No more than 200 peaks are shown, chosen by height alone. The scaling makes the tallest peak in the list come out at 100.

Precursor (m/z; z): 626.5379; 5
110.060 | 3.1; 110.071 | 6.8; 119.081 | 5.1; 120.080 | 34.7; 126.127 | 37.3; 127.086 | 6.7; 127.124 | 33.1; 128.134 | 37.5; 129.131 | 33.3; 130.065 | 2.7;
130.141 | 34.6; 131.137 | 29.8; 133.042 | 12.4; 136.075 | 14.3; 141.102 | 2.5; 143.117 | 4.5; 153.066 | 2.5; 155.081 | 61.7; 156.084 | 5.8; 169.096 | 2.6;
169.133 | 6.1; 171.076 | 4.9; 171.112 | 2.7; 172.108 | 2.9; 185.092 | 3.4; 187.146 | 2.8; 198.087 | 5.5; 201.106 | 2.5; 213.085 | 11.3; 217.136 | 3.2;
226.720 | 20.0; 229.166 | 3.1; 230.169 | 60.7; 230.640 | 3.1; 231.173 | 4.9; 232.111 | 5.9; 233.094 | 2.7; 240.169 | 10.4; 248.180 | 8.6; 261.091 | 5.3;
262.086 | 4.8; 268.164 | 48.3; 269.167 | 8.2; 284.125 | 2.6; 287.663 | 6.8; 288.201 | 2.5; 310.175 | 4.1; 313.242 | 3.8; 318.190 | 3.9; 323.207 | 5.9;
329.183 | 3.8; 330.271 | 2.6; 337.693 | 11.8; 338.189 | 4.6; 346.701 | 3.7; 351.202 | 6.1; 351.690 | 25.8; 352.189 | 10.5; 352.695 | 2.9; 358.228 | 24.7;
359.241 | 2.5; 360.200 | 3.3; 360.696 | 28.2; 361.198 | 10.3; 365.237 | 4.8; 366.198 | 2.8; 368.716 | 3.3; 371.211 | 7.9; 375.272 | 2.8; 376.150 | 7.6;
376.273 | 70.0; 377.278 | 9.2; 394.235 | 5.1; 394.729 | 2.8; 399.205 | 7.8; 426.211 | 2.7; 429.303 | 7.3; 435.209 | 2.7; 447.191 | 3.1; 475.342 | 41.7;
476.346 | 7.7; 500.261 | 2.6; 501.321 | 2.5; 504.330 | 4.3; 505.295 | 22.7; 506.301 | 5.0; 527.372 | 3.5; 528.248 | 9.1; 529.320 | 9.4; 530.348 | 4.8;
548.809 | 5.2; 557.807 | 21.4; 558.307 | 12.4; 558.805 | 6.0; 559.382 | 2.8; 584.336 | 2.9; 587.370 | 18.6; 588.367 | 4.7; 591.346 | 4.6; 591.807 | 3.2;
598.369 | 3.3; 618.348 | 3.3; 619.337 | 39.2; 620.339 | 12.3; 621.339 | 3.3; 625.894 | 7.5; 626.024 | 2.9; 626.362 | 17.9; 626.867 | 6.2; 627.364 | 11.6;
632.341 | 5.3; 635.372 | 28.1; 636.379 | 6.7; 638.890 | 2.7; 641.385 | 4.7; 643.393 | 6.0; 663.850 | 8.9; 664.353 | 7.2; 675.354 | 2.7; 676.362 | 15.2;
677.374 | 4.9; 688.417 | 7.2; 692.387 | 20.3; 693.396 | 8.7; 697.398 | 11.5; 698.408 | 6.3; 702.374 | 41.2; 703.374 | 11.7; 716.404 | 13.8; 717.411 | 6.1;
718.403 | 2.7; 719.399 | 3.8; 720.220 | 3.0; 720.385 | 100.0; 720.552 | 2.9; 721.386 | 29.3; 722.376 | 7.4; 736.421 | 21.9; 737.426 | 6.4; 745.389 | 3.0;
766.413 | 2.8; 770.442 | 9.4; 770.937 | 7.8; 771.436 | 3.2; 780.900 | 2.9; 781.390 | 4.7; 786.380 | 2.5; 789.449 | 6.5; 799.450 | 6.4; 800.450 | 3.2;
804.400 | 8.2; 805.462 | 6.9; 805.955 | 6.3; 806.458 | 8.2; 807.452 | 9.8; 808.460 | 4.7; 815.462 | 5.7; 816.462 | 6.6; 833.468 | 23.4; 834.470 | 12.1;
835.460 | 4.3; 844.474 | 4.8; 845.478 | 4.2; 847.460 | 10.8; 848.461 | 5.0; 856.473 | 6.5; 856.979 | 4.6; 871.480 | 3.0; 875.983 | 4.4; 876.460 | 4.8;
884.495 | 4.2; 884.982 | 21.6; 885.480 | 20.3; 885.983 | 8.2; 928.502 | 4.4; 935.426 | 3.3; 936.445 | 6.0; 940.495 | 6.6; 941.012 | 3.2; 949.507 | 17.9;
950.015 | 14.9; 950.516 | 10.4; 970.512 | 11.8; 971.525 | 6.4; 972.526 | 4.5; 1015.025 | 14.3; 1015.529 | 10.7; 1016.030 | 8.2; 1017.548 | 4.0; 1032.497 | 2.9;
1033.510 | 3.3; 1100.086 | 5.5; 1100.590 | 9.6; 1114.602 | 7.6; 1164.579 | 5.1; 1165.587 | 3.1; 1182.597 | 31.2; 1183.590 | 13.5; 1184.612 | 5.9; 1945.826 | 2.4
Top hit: (tmt)-QFNTIPGLMEGTAK(tmt)PDYATC(cam)VK(tmt) - 99%
Modified residues: a TMT 6/10/11-plex tag on the N-terminus, a TMT 6/10/11-plex tag on K14, carbamidomethylation on C20 and a TMT 6/10/11-plex tag on K22
Error: -3.9 ppm
Explained intensity: 69%
Neutral mass: 3127.653 Da
Order not fixed by the main ion series: G7-L8, T12-K14, P15-D16
Identified fragments: b4 (720.385); y1 (376.273); int PG (155.081); intact tag (230.169); int IPG (268.164); y2 (475.342); b4-18 (702.374); b3 (619.337); reporter ion (128.134); reporter ion (126.127); immonium F (120.080); reporter ion (130.141); reporter ion (129.131); reporter ion (127.124); y8 (1182.597); reporter ion (131.137); b4 isotope (721.386); y3 (635.372); b1 (358.228); b5 (833.468); b2 (505.295); y4 (736.421); y12^2+ (884.982); a4 (692.387); y12^2+ isotope (885.480); int GTAK(tmt) (587.370); y13^2+ (949.507); y13^2+ isotope (950.015); immonium Y (136.075); y14^2+ (1015.025); y8 isotope (1183.590); immonium C(cam) (133.042); b3 isotope (620.339); b5 isotope (834.470); y6 (970.512); b4-18 isotope (703.374); int PD (213.085); y11-18^2+ (847.460); y14^2+ isotope (1015.529); y13^2+ 2nd isotope (950.516); y5 (807.452); y16^2+ isotope (1100.590); y1 isotope (377.278); int PGLME (528.248); a4 isotope (693.396); y14^2+ 2nd isotope (1016.030); int IPG isotope (269.167); y12^2+ 2nd isotope (885.983); int PGLM (399.205); y2 isotope (476.346); int PDY (376.150); int AK(tmt) (429.303); int PG-28 (127.086); y3 isotope (636.379); y13-18^2+ (940.495); y11^2+ (856.473); y5-18 (789.449); y4 isotope (737.426); y6 isotope (971.525); y8 2nd isotope (1184.612); int PG isotope (156.084); b5-18 (815.462); y16^2+ (1100.086); int ME (261.091); y8-18 (1164.579); b2 isotope (506.301); intact tag isotope (231.173); int TAK(tmt) (530.348); int TC(cam) (262.086); int GTAK(tmt) isotope (588.367); int AK(tmt)PD (641.385); y5 isotope (808.460); y11^2+ isotope (856.979); a3 (591.346); y6 2nd isotope (972.526); int GL-28 (143.117); y12-18^2+ (875.983); b5 2nd isotope (835.460); y3^2+ (318.190); int NTI (329.183); y4-17 (719.399); int PD-28 (185.092); b3 2nd isotope (621.339); y3-17 (618.348); y4^2+ (368.716); y4-17^2+ (360.200); y8^2+ (591.807); y13-18^2+ isotope (941.012); int PDYA (447.191); y8-18 isotope (1165.587); int GL (171.112); y4-18 (718.403); int ME-28 (233.094)

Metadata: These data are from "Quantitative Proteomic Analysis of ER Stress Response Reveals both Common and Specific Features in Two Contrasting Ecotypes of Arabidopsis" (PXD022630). The sample originates from Arabidopsis thaliana. Proteins were subjected to digestion with trypsin. The mass spectrometer used was Q Exactive, with HCD as the fragmentation method.